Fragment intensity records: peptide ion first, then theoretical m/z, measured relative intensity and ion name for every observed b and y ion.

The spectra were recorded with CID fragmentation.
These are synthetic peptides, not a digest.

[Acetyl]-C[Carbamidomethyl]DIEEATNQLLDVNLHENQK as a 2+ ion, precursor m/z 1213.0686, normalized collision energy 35
1. 389.214:7 y3
2. 431.159:32 b3
3. 518.257:14 y4
4. 560.202:26 b4
5. 605.315:1 y10(2+)
6. 655.316:41 y5
7. 689.245:33 b5
8. 725.886:1 y12(2+)
9. 760.282:27 b6
10. 768.400:24 y6
11. 782.908:3 y13(2+)
12. 833.431:7 y14(2+)
13. 861.329:23 b7
14. 868.950:13 y15(2+)
15. 882.443:79 y7
16. 933.471:13 y16(2+)
17. 975.372:4 b8
18. 981.511:88 y8
19. 997.993:5 y17(2+)
20. 1054.535:22 y18(2+)
21. 1096.538:100 y9
22. 1103.431:45 b9
23. 1112.048:4 y19(2+)
24. 1140.016:2 b19(2+)
25. 1216.515:17 b10
26. 1322.706:45 y11
27. 1329.599:6 b11
28. 1444.626:2 b12
29. 1450.765:12 y12
30. 1543.694:1 b13
31. 1564.808:26 y13
32. 1665.855:26 y14
33. 1736.893:14 y15
34. 1770.821:8 b15
35. 1865.935:7 y16
36. 1907.880:9 b16
37. 1994.978:4 y17

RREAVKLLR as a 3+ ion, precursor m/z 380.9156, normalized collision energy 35
1. 157.108:29 b2(2+)
2. 175.119:100 y1
3. 221.630:43 b3(2+)
4. 257.148:29 b4(2+)
5. 265.195:14 y4(2+)
6. 288.203:43 y2
7. 313.210:29 b2
8. 314.729:57 y5(2+)
9. 350.247:29 y6(2+)
10. 370.730:71 b6(2+)
11. 401.287:86 y3
12. 427.272:43 b7(2+)
13. 483.814:86 b8(2+)
14. 492.819:57 y8(2+)
15. 513.289:29 b4
16. 529.382:57 y4
17. 628.450:14 y5
18. 699.488:29 y6

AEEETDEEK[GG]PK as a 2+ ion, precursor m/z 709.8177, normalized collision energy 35
1. 244.166:36 y2
2. 486.303:61 y3
3. 545.257:9 y8(2+)
4. 560.220:32 b5
5. 588.239:17 b9(2+)
6. 609.778:39 y9(2+)
7. 615.346:47 y4
8. 636.765:5 b10(2+)
9. 674.299:21 y10(2+)
10. 675.247:16 b6
11. 744.389:79 y5
12. 804.289:27 b7
13. 859.416:92 y6
14. 933.332:22 b8
15. 960.463:100 y7
16. 1089.506:36 y8
17. 1175.470:98 b9

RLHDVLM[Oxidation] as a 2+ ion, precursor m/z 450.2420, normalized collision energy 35
1. 166.053:49 y1
2. 261.643:7 b4(2+)
3. 270.192:6 b2
4. 279.137:53 y2
5. 311.177:25 b5(2+)
6. 367.719:27 b6(2+)
7. 372.191:3 y6(2+)
8. 378.206:12 y3
9. 407.251:19 b3
10. 493.233:6 y4
11. 522.278:36 b4
12. 621.347:77 b5
13. 630.292:6 y5
14. 734.431:100 b6

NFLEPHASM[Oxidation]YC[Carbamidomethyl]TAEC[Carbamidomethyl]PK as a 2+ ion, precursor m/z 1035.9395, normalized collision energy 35
1. 375.203:8 b3
2. 404.196:6 y3
3. 504.245:5 b4
4. 533.239:3 y4
5. 604.276:4 y5
6. 705.324:5 y6
7. 735.794:11 y12(2+)
8. 738.357:5 b6
9. 784.321:100 y13(2+)
10. 809.394:9 b7
11. 848.842:4 y14(2+)
12. 865.354:5 y7
13. 896.426:3 b8
14. 905.384:13 y15(2+)
15. 962.887:1 b16(2+)
16. 978.918:5 y16(2+)
17. 1028.418:5 y8
18. 1175.453:4 y9
19. 1206.525:2 b10
20. 1262.485:19 y10
21. 1333.522:14 y11
22. 1366.555:1 b11
23. 1470.581:3 y12
24. 1538.640:2 b13
25. 1567.634:36 y13
26. 1667.683:5 b14
27. 1696.676:4 y14
28. 1827.714:4 b15

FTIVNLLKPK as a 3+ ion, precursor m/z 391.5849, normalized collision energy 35
1. 244.166:2 y2
2. 249.123:16 b2
3. 356.739:2 y6(2+)
4. 372.261:3 y3
5. 406.274:7 y7(2+)
6. 462.816:100 y8(2+)
7. 485.345:4 y4
8. 513.340:17 y9(2+)
9. 513.821:15 b9(2+)
10. 575.319:2 b5
11. 598.429:1 y5
12. 712.472:3 y6

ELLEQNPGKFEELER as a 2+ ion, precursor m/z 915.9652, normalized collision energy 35
1. 304.162:2 y2
2. 356.218:2 b3
3. 417.246:5 y3
4. 485.261:3 b4
5. 546.288:11 y4
6. 552.788:5 y9(2+)
7. 609.809:3 y10(2+)
8. 613.319:2 b5
9. 673.839:7 y11(2+)
10. 675.331:14 y5
11. 727.362:5 b6
12. 738.360:12 y12(2+)
13. 794.902:26 y13(2+)
14. 822.399:29 y6
15. 828.909:2 b14(2+)
16. 851.444:12 y14(2+)
17. 881.436:2 b8
18. 950.494:7 y7
19. 1007.516:10 y8
20. 1009.531:2 b9
21. 1104.568:100 y9
22. 1156.600:2 b10
23. 1218.611:33 y10
24. 1285.642:5 b11
25. 1346.670:10 y11
26. 1414.685:4 b12
27. 1475.713:5 y12
28. 1527.769:1 b13
29. 1656.812:4 b14

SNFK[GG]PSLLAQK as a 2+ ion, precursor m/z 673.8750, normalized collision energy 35
1. 202.082:2 b2
2. 346.208:4 y3
3. 349.151:5 b3
4. 459.293:5 y4
5. 499.803:7 y8(2+)
6. 572.377:3 y5
7. 573.338:39 y9(2+)
8. 591.289:28 b4
9. 630.359:2 y10(2+)
10. 659.409:1 y6
11. 756.461:100 y7
12. 888.457:3 b7
13. 998.599:10 y8
14. 1001.541:4 b8
15. 1072.579:2 b9
16. 1145.668:2 y9
17. 1200.637:3 b10